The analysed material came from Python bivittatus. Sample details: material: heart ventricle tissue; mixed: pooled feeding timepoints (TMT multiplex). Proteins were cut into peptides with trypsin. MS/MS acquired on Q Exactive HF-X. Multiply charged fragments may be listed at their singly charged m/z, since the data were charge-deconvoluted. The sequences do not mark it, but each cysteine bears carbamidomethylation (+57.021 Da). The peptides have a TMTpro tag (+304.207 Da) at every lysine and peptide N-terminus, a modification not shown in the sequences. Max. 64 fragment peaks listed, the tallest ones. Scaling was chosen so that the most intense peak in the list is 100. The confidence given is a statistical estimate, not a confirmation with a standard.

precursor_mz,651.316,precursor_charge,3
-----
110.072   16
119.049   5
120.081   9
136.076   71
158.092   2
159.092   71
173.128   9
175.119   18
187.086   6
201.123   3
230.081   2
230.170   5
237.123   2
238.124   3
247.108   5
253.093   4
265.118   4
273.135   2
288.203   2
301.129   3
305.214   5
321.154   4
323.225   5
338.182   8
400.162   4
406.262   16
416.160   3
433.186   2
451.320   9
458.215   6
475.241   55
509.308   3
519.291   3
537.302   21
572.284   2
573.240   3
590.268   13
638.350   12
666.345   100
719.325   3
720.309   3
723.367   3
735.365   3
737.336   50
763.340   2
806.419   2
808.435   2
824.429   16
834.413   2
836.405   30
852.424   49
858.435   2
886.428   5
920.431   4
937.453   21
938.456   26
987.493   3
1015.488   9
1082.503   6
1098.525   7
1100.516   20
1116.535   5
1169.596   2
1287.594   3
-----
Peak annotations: {"y1": 175.119, "y2": 338.182, "y3": 475.241, "y3^2+": 238.124, "y4": 590.268, "y5": 737.336, "y6": 836.405, "y7": 937.453, "y8": 1100.516, "b1": 406.262, "b2": 537.302, "b3": 666.345, "b4": 852.424, "b5": 1015.488, "b6": 1116.535, "y1-17": 158.092, "y2-17": 321.154, "y3-17": 458.215, "y4-17": 573.240, "y5-18": 719.325, "y5-17": 720.309, "y7-17": 920.431, "y8-18": 1082.503, "b2-18": 519.291, "b4-18": 834.413, "b6-18": 1098.525, "a2": 509.308, "a3": 638.350, "a4": 824.429, "a5": 987.493, "internal TV-28": 173.128, "internal TV": 201.123, "internal YT-28": 237.123, "internal YT-18": 247.108, "internal DH": 253.093, "internal YT": 265.118, "internal HY-28": 273.135, "internal HY": 301.129, "internal FDH": 400.162, "imm H": 110.072, "imm F": 120.081, "imm Y": 136.076, "imm W": 159.092, "tag ion": 305.214}
Candidates: {"TMEWYTVFDHYR": 0.99}
Modified residues: only the fixed ones
Bonds covered: 11 of 11
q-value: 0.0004
Protein's organism: Python bivittatus
Order not fixed by the main ion series: none